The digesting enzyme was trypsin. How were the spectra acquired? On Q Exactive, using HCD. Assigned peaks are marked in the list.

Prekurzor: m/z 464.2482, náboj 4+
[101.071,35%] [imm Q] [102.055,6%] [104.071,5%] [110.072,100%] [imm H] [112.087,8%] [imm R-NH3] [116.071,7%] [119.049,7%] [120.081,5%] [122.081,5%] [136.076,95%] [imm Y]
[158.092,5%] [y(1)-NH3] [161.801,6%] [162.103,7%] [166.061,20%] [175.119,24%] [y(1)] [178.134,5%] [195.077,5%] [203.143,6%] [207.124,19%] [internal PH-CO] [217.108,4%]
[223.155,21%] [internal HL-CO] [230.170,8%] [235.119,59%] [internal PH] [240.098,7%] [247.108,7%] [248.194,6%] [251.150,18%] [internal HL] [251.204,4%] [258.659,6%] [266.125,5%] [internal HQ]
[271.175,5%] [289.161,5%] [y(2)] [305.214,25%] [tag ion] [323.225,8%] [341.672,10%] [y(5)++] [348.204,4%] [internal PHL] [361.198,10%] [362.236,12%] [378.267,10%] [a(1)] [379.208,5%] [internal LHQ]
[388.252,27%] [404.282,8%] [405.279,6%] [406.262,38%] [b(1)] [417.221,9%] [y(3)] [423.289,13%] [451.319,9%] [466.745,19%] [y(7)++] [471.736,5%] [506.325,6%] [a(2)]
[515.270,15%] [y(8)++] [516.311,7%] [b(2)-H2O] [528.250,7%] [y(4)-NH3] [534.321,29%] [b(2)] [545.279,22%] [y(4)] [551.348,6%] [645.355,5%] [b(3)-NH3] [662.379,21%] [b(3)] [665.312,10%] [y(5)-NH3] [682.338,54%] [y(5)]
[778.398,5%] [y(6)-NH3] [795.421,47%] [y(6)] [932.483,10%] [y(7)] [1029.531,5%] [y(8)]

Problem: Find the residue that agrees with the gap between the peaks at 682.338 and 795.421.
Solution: The match is leucine or isoleucine (L/I): gap 113.083, residue mass 113.084.

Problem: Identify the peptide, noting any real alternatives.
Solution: (tmtpro)-TQQYPHLHQQNR, probability 0.99

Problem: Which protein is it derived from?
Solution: Protein TANC2 (TANC2, Q9HCD6), residues 1855 to 1866.

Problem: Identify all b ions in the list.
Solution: b1, b2 and b3.